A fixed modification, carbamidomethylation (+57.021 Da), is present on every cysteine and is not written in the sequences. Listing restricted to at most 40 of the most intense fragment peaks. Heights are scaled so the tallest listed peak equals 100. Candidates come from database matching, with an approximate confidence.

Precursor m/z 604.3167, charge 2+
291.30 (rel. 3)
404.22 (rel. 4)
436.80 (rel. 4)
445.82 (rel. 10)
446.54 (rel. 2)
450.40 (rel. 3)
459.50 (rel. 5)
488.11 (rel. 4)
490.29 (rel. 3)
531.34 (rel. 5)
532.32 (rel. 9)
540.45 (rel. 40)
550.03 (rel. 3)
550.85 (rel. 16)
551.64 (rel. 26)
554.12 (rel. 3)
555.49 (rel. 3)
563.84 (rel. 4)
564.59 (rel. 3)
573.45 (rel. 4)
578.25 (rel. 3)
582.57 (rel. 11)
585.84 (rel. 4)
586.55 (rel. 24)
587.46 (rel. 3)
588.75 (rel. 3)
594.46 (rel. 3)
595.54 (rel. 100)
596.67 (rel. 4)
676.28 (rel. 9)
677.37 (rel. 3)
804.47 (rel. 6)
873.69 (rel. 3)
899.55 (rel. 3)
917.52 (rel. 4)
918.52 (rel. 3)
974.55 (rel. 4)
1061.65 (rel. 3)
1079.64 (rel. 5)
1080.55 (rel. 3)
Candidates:
- TSESRDKLGSK	near certain, 99%
Modifications: none; Formula: C48H86N16O20; Calculated monoisotopic mass: 1206.6204 Da; Mass error: -1.3 ppm; Cleavages seen: 6 of 10; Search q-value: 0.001; Observed mass: 1206.619 Da
Fragment assignments: 291.30 = y3 | 404.22 = y4 | 532.32 = y5 | 445.82 = y8²⁺ | 676.28 = b6 | 804.47 = b7 | 917.52 = b8 | 974.55 = b9 | 1061.65 = b10 | 899.55 = b8-H2O | 595.54 = p-H2O²⁺ | 677.37 = b6 isotope

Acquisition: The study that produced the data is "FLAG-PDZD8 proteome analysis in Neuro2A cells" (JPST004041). The sample is from Mus musculus. The study identifies proteins that associate with PDZD8 in mouse Neuro2A cells. FLAG-PDZD8 complexes were purified from cells stably expressing FLAG-PDZD8 or an empty control vector and analysed by shotgun proteomics; peptides found in the control were subtracted from those in the FLAG-PDZD8 pull-down. The sample: strain: Neuro2A; material: cells; extract: anti-FLAG immunoprecipitate, SDS-PAGE. Enzymatic digestion was performed using trypsin. The peptides were measured on LTQ Orbitrap. Fragment m/z values are accurate only to about 0.5.